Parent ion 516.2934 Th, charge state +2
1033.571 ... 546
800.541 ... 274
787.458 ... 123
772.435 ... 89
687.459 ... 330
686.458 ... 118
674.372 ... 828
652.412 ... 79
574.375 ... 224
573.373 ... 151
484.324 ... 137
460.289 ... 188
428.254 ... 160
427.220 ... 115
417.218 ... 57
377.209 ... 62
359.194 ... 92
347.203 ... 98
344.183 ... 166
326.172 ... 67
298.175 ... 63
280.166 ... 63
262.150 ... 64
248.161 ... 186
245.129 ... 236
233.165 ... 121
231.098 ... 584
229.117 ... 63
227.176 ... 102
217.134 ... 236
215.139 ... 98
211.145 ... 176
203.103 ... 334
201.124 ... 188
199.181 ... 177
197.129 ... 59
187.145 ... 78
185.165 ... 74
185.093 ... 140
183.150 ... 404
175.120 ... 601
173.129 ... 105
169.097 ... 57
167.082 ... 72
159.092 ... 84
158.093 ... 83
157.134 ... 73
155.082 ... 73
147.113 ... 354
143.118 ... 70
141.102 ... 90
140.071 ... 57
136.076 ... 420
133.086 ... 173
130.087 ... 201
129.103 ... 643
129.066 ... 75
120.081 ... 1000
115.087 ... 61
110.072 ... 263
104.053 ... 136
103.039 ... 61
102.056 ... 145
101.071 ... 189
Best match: FPLPSIETK [99%]
Modified residues: none; Molecular formula: C49H78N10O14; Bond coverage: 4 of 8; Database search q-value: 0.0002; Organism: Homo sapiens; Order not shown by the fragments: F1-P2, P4-E7
Identified fragments: {"120.081": "imm. F", "674.372": "y6+", "129.103": "y1-H2O+", "147.113": "y1+", "245.129": "b2+", "217.134": "a2+", "130.087": "y1-NH3+", "248.161": "y2+", "344.183": "IET internal", "102.056": "imm. E", "787.458": "y7+", "427.220": "PSIE internal", "359.194": "y3-H2O+", "326.172": "IET-H2O internal", "280.166": "LPS-H2O internal", "298.175": "LPS internal"}

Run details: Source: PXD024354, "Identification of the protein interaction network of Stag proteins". The sample under study is from Homo sapiens. Experimental condition: strain: HCT116 RAD21-mAID-mClover OsTIR1; material: chromatin-bound protein immunoprecipitate. The peptides come from proteins digested with trypsin. Acquired on Q Exactive. Multiply charged fragments may be listed at their singly charged m/z, since the data were charge-deconvoluted.